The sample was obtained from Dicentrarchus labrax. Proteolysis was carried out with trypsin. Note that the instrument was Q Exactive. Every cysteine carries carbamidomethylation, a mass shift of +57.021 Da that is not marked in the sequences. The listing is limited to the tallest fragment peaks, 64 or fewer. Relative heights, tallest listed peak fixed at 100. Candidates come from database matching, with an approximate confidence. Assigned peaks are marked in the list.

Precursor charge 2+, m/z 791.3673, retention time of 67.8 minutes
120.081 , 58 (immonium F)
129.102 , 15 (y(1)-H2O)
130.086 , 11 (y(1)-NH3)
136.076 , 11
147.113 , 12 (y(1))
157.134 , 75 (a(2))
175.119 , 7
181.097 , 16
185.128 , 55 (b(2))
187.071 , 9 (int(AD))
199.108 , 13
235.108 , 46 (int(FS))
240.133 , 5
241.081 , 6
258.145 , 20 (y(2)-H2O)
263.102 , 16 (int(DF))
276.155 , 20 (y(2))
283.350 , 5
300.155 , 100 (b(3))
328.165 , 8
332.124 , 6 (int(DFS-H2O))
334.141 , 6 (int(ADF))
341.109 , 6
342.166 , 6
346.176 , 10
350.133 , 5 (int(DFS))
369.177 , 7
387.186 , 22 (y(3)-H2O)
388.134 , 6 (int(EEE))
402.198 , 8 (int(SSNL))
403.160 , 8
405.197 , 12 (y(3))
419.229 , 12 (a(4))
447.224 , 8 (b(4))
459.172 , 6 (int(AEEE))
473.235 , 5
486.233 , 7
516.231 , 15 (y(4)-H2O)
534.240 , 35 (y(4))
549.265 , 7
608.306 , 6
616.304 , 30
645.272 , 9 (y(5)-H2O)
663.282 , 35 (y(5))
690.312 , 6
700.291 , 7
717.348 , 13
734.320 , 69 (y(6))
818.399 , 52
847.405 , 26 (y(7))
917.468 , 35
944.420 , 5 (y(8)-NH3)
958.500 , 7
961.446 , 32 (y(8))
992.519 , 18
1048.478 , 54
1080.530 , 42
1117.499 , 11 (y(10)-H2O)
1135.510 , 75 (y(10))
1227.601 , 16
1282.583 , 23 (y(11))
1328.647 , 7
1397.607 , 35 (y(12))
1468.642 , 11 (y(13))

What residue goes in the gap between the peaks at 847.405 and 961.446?
The spacing of 114.041 matches asparagine (N), whose residue mass is 114.043.

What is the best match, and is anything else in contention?
1. IADFSSNLAEEEEK (prob. 0.99)

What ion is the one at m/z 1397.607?
The peak at m/z 1397.607 belongs to y(12), i.e. the last 12 residues (DFSSNLAEEEEK), charge 1+.